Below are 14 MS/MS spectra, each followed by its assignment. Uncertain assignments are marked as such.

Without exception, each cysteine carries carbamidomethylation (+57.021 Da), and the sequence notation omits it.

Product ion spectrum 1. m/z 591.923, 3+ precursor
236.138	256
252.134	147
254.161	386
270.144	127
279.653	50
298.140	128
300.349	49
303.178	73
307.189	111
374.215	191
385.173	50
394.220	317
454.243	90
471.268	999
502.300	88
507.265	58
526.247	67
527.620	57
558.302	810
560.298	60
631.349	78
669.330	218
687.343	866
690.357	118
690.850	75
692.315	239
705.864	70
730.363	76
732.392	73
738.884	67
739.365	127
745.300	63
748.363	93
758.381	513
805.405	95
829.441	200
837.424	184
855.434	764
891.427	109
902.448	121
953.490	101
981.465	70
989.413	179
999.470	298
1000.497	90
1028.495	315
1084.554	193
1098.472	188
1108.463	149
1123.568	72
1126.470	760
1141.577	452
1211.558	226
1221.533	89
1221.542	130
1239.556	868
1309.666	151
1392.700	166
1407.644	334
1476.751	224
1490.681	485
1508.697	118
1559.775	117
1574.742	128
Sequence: T[+79.9663]PGSRQAS[+79.9663]PTEVVER - 0.85; alternatively other - 0.15
From protein: Pumilio homolog 2 (PUM2, Q8TB72) | Residues whose order the peaks leave open: T1-P2, G3-S8, V12-R15
Annotated peaks: y4 at 502.300; y5 at 631.349; y6 at 732.392; y13++ at 748.363; y7 at 829.441; y14-H2O at 1574.742

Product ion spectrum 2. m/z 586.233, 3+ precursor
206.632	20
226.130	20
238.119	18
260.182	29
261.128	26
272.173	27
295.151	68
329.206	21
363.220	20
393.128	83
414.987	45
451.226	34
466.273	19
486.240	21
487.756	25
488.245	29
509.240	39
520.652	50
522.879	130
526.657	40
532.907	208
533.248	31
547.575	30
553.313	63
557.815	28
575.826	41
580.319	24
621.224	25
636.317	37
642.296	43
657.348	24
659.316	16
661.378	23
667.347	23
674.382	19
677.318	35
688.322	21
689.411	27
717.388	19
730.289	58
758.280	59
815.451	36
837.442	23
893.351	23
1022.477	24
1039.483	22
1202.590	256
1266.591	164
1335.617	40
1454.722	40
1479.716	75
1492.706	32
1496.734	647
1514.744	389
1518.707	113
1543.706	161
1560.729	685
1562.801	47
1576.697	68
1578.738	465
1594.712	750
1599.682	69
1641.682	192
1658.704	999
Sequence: S[+79.9663]RS[+79.9663]PMHYM[+15.9949]YRPR - 0.90
From protein: Zinc finger protein 638 (ZNF638, Q14966) | Residues whose order the peaks leave open: S1-S3, P4-H6, Y7-R10, P11-R12
Annotated peaks: b2-H3PO4 at 226.130; y2 at 272.173; b3-H3PO4 at 393.128; y6++ at 451.226; b5-H3PO4 at 621.224; b6-H3PO4 at 758.280; y6-CH4SO at 837.442; y9-CH4SO at 1202.590; y9 at 1266.591; y10-H3PO4 at 1335.617

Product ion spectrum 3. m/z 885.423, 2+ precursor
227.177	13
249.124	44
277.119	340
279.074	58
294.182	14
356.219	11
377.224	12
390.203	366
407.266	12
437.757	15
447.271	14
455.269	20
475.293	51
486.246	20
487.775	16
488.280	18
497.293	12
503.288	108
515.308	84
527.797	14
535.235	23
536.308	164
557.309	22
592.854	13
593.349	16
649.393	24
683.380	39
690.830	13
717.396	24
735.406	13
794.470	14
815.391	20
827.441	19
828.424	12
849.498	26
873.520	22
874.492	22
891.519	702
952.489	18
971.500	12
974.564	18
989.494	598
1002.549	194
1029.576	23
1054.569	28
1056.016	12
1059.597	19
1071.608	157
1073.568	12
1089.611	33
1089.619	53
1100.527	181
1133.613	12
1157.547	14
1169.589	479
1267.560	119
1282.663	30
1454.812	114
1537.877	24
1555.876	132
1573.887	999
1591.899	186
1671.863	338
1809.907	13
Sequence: FELLPT[+79.9663]PPLS[+79.9663]PSRR - 0.85; alternatively other - 0.15
From protein: Myc proto-oncogene protein (MYC, P01106) | Residues whose order the peaks leave open: F1-E2, P5-T6, P7-S10, P11-R14
Annotated peaks: internal-LL at 227.177; a2 at 249.124; b2 at 277.119; internal-PT[+79.9663] at 279.074; internal-ELL at 356.219; b3 at 390.203; a4 at 475.293; y8-H2O++ at 486.246; y4-H2O at 497.293; b4 at 503.288; y4 at 515.308; b6-H3PO4 at 683.380; y11++ at 690.830; y7-H3PO4 at 794.470; y8-H3PO4 at 891.519; y8 at 989.494; y10-H3PO4 at 1169.589; y10 at 1267.560; y11-H3PO4 at 1282.663

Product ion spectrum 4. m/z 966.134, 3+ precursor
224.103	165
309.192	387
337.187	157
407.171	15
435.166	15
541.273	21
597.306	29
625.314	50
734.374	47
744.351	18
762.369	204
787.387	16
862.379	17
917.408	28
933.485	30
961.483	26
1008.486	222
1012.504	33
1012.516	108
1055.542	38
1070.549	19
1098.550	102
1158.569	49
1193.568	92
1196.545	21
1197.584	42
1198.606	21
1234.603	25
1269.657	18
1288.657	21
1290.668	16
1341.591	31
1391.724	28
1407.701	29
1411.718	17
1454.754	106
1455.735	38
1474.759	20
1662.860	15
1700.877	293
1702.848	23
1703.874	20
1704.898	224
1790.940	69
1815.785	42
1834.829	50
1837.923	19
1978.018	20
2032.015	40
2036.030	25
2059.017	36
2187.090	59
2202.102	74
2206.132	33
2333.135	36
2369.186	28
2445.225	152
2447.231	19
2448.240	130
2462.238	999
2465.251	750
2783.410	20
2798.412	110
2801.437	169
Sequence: GS[+79.9663]PIPYGLGHHPPVTIGQPQNQHQEK - 0.90
From protein: Probable helicase with zinc finger domain (HELZ, P42694) | Residues whose order the peaks leave open: G1-I4, P5-Y6, G7-L8, G9-H10, P12-V14, T15-I16, G17-Q18, P19-Q22, H23-K26
Annotated peaks: b3-H3PO4 at 224.103; b4-H3PO4 at 337.187; a4 at 407.171; b4 at 435.166; y4 at 541.273; b6-H3PO4 at 597.306; internal-PYGLGH at 625.314; precursor-H3PO4+++ at 933.485; b10-H3PO4 at 961.483; y8 at 1008.486; b11-H3PO4 at 1098.550; y10 at 1193.568; b14-H3PO4 at 1391.724; y12 at 1407.701; y15 at 1700.877; b18-H3PO4 at 1790.940; y16 at 1837.923; y18 at 2032.015; y20 at 2202.102; y22-NH3 at 2445.225; y22 at 2462.238

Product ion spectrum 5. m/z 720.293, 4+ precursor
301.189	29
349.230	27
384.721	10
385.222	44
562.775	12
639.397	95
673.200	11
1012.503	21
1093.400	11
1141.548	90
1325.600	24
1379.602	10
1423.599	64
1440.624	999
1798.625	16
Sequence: GRLDSSEM[+15.9949]DHSENEDYTMSS[+79.9663]PLPGK - 0.20; alternatively GRLDSSEM[+15.9949]DHS[+79.9663]ENEDYTMSSPLPGK - 0.10; alternatively GRLDS[+79.9663]SEM[+15.9949]DHSENEDYTMSSPLPGK - 0.05; alternatively GRLDSS[+79.9663]EM[+15.9949]DHSENEDYTMSSPLPGK - 0.05; alternatively other - 0.60
Same sequence; the site is what is uncertain.
Annotated peaks, taking the likeliest candidate: y3 at 301.189

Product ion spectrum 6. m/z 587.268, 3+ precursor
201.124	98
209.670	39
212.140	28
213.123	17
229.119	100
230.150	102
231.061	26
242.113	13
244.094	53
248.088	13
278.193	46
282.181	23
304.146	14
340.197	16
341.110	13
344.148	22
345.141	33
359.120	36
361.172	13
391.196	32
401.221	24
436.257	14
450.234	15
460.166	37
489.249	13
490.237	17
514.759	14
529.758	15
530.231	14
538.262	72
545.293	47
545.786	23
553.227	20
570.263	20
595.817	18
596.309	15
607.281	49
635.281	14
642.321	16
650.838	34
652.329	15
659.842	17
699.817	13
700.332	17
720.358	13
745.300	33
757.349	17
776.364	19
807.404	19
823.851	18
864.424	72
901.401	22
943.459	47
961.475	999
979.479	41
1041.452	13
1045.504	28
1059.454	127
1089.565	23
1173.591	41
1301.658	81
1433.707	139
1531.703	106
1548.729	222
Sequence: LDDQTKPGSLS[+79.9663]FSER - 0.95
From protein: Runt-related transcription factor 1 (RUNX1, Q01196) | Residues whose order the peaks leave open: Q4-K6, P7-S11, S13-R15
Annotated peaks: a2 at 201.124; internal-TK-H2O at 212.140; b2 at 229.119; internal-TK at 230.150; internal-DD at 231.061; internal-PGS at 242.113; internal-DQ at 244.094; y5-H3PO4++ at 304.146; b3 at 344.148; internal-DQT at 345.141; internal-DDQ at 359.120; y3 at 391.196; internal-DDQT at 460.166; y9++ at 530.231; y4 at 538.262; y10-H3PO4++ at 545.293; y11-H3PO4++ at 595.817; y5-H3PO4 at 607.281; y12-H3PO4++ at 659.842; y12-H2O++ at 699.817; y6-H3PO4 at 720.358; y13-H2O++ at 757.349; y7-H3PO4 at 807.404; y14++ at 823.851; y8-H3PO4 at 864.424; y9-H3PO4 at 961.475; y9-H2O at 1041.452; y9 at 1059.454; y10-H3PO4 at 1089.565; y13-H3PO4 at 1433.707; y13 at 1531.703; y14-H3PO4 at 1548.729

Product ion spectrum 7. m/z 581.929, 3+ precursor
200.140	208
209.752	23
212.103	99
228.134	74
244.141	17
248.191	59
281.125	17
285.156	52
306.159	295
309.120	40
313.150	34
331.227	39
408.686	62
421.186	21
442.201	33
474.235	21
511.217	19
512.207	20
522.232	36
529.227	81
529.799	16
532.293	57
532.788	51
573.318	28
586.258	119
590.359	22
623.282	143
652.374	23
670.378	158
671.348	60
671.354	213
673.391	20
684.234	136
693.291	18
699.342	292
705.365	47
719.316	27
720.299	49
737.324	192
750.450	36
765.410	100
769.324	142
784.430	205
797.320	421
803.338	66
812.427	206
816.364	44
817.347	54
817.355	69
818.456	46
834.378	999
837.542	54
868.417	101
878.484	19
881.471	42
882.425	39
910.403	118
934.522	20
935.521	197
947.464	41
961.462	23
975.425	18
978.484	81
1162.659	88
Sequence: RSES[+79.9663]SGILPNTTDMR - 0.65; alternatively RSESS[+79.9663]GILPNTTDMR - 0.25; alternatively RS[+79.9663]ESSGILPNTTDMR - 0.05
Same sequence; the site is what is uncertain.
From protein: A-kinase anchor protein 1, mitochondrial (AKAP1, Q92667)
Annotated peaks, taking the likeliest candidate: internal-PN at 212.103; b2 at 244.141; y2 at 306.159; internal-PNT at 313.150; y7-H2O++ at 408.686; y3 at 421.186; b4-H3PO4 at 442.201; y8++ at 474.235; y4 at 522.232; internal-PNTTD at 529.227; b6-H3PO4 at 586.258; y5 at 623.282; b6 at 684.234; b7-H3PO4 at 699.342; y6-H2O at 719.316; y6-NH3 at 720.299; y6 at 737.324; a7 at 769.324; b7 at 797.320; b8-H3PO4 at 812.427; y7-H2O at 816.364; y7-NH3 at 817.355; y7 at 834.378; b8 at 910.403; y8 at 947.464

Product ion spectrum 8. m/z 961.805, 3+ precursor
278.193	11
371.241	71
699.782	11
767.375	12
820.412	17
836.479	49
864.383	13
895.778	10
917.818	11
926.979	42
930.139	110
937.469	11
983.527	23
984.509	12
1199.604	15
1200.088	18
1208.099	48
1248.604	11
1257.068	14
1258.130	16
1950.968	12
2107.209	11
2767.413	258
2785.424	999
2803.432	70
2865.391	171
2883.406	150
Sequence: ELTNRHS[+79.9663]LPFSLPSQMEPRPDVPR - 0.40; alternatively ELT[+79.9663]NRHSLPFSLPSQMEPRPDVPR - 0.20; alternatively other - 0.40
Same sequence; the site is what is uncertain.
Annotated peaks, taking the likeliest candidate: y3 at 371.241; b7-H3PO4 at 820.412; y7 at 836.479; y16++ at 926.979; y17++ at 983.527; b21-H3PO4++ at 1208.099; b21-NH3++ at 1248.604; b21++ at 1257.068; precursor at 2883.406

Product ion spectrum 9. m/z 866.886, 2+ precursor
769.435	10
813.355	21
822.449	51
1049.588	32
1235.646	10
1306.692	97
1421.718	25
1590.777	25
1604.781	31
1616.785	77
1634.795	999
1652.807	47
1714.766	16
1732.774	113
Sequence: S[+79.9663]GSDAGEARPPTPASPR - 0.60; alternatively SGS[+79.9663]DAGEARPPTPASPR - 0.30
Same sequence; the site is what is uncertain.
From protein: Signal-induced proliferation-associated protein 1 (SIPA1, Q96FS4)
Annotated peaks, taking the likeliest candidate: b9-H3PO4 at 813.355; y8 at 822.449; y10 at 1049.588; y12 at 1235.646; y13 at 1306.692; y14 at 1421.718; precursor at 1732.774

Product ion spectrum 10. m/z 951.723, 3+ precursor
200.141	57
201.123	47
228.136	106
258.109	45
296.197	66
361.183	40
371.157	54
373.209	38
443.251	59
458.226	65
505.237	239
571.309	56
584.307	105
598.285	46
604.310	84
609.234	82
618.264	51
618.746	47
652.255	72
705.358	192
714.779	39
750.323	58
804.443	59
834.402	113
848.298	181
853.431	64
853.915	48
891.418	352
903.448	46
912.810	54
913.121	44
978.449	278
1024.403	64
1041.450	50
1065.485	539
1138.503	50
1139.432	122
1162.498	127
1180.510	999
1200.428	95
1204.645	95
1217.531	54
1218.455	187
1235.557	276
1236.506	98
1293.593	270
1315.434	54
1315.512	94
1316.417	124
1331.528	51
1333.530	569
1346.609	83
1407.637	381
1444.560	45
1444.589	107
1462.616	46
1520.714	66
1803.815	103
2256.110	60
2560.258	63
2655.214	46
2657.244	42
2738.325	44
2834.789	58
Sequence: QT[+79.9663]SNRS[+79.9663]EPSGEINIDSSGETVGSGER - 0.20; alternatively QTS[+79.9663]NRS[+79.9663]EPSGEINIDSSGETVGSGER - 0.15; alternatively QTSNRS[+79.9663]EPS[+79.9663]GEINIDSSGETVGSGER - 0.15; alternatively QT[+79.9663]SNRSEPS[+79.9663]GEINIDSSGETVGSGER - 0.15; alternatively other - 0.35
Same sequence; the site is what is uncertain.
Annotated peaks, taking the likeliest candidate: internal-IN-CO at 200.141; internal-TV at 201.123; internal-IN at 228.136; y3 at 361.183; internal-EPSG at 371.157; y5 at 505.237; internal-PSGEIN at 598.285; y6 at 604.310; y7 at 705.358; y8 at 834.402; y9 at 891.418; y10 at 978.449; y11 at 1065.485; y12-H2O at 1162.498; y12 at 1180.510; y13 at 1293.593; b11-H2O at 1315.434; b11-NH3 at 1316.417; b25-NH3++ at 1331.528; y14 at 1407.637; y15 at 1520.714

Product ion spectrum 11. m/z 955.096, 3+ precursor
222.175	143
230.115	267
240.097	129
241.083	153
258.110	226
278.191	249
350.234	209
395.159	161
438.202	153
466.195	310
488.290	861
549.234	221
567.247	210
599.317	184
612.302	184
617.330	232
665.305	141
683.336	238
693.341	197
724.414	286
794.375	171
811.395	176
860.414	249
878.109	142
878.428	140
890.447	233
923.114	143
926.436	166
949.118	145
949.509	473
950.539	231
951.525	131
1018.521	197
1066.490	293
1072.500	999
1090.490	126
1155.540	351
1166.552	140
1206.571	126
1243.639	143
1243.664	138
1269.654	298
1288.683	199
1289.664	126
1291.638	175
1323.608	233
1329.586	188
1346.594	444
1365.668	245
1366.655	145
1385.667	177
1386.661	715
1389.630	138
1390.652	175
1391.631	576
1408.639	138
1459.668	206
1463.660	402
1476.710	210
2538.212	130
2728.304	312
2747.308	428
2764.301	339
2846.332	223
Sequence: S[+79.9663]PTSPSHLTHFKPLT[+79.9663]PDQDEPPFK - 0.65; alternatively SPTS[+79.9663]PSHLTHFKPLT[+79.9663]PDQDEPPFK - 0.15; alternatively other - 0.20
Same sequence; the site is what is uncertain.
From protein: 1-phosphatidylinositol 3-phosphate 5-kinase (PIKFYVE, Q9Y2I7)
Annotated peaks, taking the likeliest candidate: y4 at 488.290; y5-H2O at 599.317; y5 at 617.330; y12-H3PO4++ at 683.336; y7 at 860.414; b9-H3PO4 at 890.447; b18++ at 1066.490; y9 at 1072.500; y10-H3PO4 at 1155.540; y12-H3PO4 at 1365.668; y12 at 1463.660

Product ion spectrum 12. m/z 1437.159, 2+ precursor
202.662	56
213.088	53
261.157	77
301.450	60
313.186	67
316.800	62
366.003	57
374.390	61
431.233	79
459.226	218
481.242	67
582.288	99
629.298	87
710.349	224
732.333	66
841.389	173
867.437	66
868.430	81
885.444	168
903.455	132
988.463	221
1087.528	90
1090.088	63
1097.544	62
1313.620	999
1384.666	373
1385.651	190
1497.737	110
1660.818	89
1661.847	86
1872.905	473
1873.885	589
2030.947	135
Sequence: QLAYS[+79.9663]TVGTPDYIAPEVFMQTGYNK - 0.55; alternatively QLAYST[+79.9663]VGTPDYIAPEVFMQTGYNK - 0.35
Same sequence; the site is what is uncertain.
From protein: Serine/threonine-protein kinase 38-like (STK38L, Q9Y2H1)
Annotated peaks, taking the likeliest candidate: internal-PD at 213.088; y2 at 261.157; b3 at 313.186; b4-NH3 at 459.226; y4 at 481.242; y5 at 582.288; y6 at 710.349; y7 at 841.389; b9-H3PO4 at 903.455; y8 at 988.463; y9 at 1087.528; y11 at 1313.620; y12 at 1384.666; y13 at 1497.737; y14 at 1660.818; y16 at 1872.905; y18 at 2030.947

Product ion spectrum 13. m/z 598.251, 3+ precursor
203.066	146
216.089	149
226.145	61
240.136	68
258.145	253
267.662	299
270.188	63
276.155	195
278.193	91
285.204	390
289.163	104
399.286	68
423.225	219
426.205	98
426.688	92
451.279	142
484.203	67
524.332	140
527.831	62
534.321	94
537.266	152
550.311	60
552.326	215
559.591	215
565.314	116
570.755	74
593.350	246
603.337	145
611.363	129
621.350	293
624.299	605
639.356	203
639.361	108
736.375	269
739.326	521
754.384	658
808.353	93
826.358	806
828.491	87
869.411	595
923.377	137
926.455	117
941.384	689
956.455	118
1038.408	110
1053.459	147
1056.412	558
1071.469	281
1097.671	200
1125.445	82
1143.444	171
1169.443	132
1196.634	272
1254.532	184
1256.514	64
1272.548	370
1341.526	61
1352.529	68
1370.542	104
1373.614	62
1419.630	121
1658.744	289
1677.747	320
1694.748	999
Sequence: RKPS[+79.9663]TSDDSDSNFEK - 0.95
From protein: DNA topoisomerase 2-alpha (TOP2A, P11388) | Residues whose order the peaks leave open: R1-K2, P3-T5, E14-K15
Annotated peaks: internal-SD at 203.066; b4-H3PO4++ at 226.145; y2-H2O at 258.145; y2 at 276.155; b2 at 285.204; y3 at 423.225; b7++ at 426.688; b4-H3PO4 at 451.279; b8++ at 484.203; y4 at 537.266; b5-H3PO4 at 552.326; y5 at 624.299; b6-H3PO4 at 639.356; y6 at 739.326; b7-H3PO4 at 754.384; y7-H2O at 808.353; y7 at 826.358; b8-H3PO4 at 869.411; y8-H2O at 923.377; y8 at 941.384; y9-H2O at 1038.408; y9 at 1056.412; b10-H3PO4 at 1071.469; y10-H2O at 1125.445; y10 at 1143.444; b10 at 1169.443; b12-H3PO4 at 1272.548

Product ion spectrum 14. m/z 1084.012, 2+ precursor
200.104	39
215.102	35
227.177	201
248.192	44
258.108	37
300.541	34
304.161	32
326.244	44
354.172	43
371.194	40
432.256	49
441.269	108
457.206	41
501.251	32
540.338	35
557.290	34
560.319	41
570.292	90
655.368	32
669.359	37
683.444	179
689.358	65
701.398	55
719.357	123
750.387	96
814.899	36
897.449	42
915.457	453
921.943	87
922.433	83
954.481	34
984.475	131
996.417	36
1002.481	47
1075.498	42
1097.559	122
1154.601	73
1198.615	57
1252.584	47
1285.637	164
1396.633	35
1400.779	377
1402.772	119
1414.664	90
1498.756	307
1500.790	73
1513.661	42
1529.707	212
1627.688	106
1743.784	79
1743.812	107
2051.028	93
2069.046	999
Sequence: LLVDVDESTLS[+79.9663]PEEQKER - 0.99
From protein: Splicing factor 3B subunit 1 (SF3B1, O75533) | Residues whose order the peaks leave open: E7-S11, P12-E13, E17-R18
Annotated peaks: internal-VD at 215.102; b2 at 227.177; internal-EQ at 258.108; y2 at 304.161; b3 at 326.244; y3 at 432.256; b4 at 441.269; b5 at 540.338; y4 at 560.319; b6 at 655.368; y5 at 689.358; y14-H3PO4++ at 814.899; y7-H2O at 897.449; y7 at 915.457; y16-H3PO4++ at 921.943; b9-H2O at 954.481; y8-H3PO4 at 984.475; precursor-NH3++ at 1075.498; y9-H3PO4 at 1097.559; b11-H3PO4 at 1154.601; y10-H3PO4 at 1198.615; b11 at 1252.584; y11-H3PO4 at 1285.637; y12-H3PO4 at 1414.664; y13-H3PO4 at 1529.707; y13 at 1627.688; y15-H3PO4 at 1743.812

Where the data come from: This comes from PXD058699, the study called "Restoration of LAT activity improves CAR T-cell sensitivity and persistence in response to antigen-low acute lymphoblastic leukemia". Sample source (organism): Homo sapiens. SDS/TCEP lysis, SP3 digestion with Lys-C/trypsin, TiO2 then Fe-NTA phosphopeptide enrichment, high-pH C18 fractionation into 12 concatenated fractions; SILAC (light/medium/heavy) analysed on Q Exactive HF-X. The digestion used trypsin. Which instrument? Q Exactive HF-X. The software merged each recognised isotope cluster into one peak at charge 1.